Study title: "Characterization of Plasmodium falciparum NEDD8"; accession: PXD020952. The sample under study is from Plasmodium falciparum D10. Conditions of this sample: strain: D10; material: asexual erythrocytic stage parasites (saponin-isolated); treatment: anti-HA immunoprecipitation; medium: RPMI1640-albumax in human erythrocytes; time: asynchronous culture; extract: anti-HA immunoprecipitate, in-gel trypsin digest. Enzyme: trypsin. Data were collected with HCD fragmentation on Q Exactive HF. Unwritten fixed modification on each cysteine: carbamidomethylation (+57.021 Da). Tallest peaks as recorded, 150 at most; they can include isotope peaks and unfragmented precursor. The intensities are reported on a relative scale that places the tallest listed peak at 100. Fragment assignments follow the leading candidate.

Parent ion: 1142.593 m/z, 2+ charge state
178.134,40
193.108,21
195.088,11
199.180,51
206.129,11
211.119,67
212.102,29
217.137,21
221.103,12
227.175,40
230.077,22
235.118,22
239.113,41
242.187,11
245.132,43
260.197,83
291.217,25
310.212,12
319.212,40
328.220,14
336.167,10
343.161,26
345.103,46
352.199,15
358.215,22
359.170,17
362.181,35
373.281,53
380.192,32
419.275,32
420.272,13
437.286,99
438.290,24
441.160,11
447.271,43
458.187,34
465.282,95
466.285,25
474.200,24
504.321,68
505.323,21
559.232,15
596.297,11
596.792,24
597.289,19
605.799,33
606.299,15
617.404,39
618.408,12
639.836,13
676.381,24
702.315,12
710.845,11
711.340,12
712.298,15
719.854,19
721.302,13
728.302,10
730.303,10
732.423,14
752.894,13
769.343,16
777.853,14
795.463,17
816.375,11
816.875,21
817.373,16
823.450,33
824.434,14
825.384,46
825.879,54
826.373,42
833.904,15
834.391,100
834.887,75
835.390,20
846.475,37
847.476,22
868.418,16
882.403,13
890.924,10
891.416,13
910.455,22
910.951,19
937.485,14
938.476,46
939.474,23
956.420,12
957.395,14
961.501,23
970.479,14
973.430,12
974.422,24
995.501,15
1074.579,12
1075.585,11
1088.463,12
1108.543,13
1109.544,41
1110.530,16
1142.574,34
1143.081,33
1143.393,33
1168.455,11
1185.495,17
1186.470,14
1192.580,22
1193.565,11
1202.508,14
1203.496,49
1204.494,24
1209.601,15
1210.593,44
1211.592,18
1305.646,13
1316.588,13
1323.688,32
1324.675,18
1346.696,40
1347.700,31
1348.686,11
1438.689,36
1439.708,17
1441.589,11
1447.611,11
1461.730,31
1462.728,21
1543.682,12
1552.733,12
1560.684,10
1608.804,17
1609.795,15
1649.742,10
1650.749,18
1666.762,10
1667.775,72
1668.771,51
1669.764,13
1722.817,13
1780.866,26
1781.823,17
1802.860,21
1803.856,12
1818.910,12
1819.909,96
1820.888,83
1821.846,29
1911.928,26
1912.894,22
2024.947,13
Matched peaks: 260.197 = y2 +IK; 373.281 = y3 +L; 504.321 = y4 +M; 617.404 = y5 +I; 732.423 = y6 +D; 846.475 = y7 +N; 961.501 = y8 +D; 1074.579 = y9 +L; 1346.696 = y12 +GNT; 1461.730 = y13 +N(+0.98); 1608.804 = y14 +F; 1722.817 = y15 +N; 1819.909 = y16 +P; 910.455 = y16++; 227.175 = b2 +II; 328.220 = b3 +T; 465.282 = b4 +H; 676.381 = b6 +PN; 823.450 = b7 +F; 938.476 = b8 +N(+0.98); 995.501 = b9 +G; 1109.544 = b10 +N; 1210.593 = b11 +T; 605.799 = b11++; 1323.688 = b12 +L; 1438.689 = b13 +D; 719.854 = b13++; 1552.733 = b14 +N; 1667.775 = b15 +D; 834.391 = b15++; 1780.866 = b16 +I; 890.924 = b16++; 1911.928 = b17 +M; 2024.947 = b18 +L; 242.187 = y2-H2O; 1802.860 = y16-NH3; 970.479 = y17-NH3++; 310.212 = b3-H2O; 447.271 = b4-H2O; 1192.580 = b11-H2O; 1193.565 = b11-NH3; 596.792 = b11-H2O++; 1305.646 = b12-H2O; 710.845 = b13-H2O++; 711.340 = b13-NH3++; 1649.742 = b15-H2O; 1650.749 = b15-NH3; 825.384 = b15-H2O++; 825.879 = b15-NH3++; 882.403 = b16-NH3++; 199.180 = a2; 437.286 = a4; 211.119 = TH-CO internal; 212.102 = PN internal; 217.137 = IM-CO internal; 221.103 = TH-H2O internal; 230.077 = DN internal; 235.118 = HP internal; 239.113 = TH internal; 245.132 = IM internal; 336.167 = THP internal; 343.161 = LDN internal; 345.103 = DND internal; 352.199 = ITH internal; 358.215 = IML internal; 359.170 = PNF internal; 458.187 = LDND internal; 474.200 = PNFN(+0.98) internal; 438.290 = a4 iso1; 466.285 = b4 iso1; 505.323 = y4 iso1; 597.289 = b11-H2O++ iso1; 606.299 = b11++ iso1; 618.408 = y5 iso1; 826.373 = b15-NH3++ iso1; 834.887 = b15++ iso1; 835.390 = b15++ iso2; 847.476 = y7 iso1; 910.951 = y16++ iso1; 939.474 = b8 iso1; 1075.585 = y9 iso1; 1211.592 = b11 iso1; 1347.700 = y12 iso1; 1462.728 = y13 iso1; 1609.795 = y14 iso1; 1668.771 = b15 iso1; 1669.764 = b15 iso2; 1803.856 = y16-NH3 iso1
Top hit: IITHPNFN(+0.98)GNTLDNDIMLIK [confident, 99%]
Chemical formula: C101H162N26O32S | Calculated monoisotopic mass: 2283.1569 Da | Backbone bonds with an ion: 17 of 19 | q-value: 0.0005 | Protein match: Trypsin (P00761)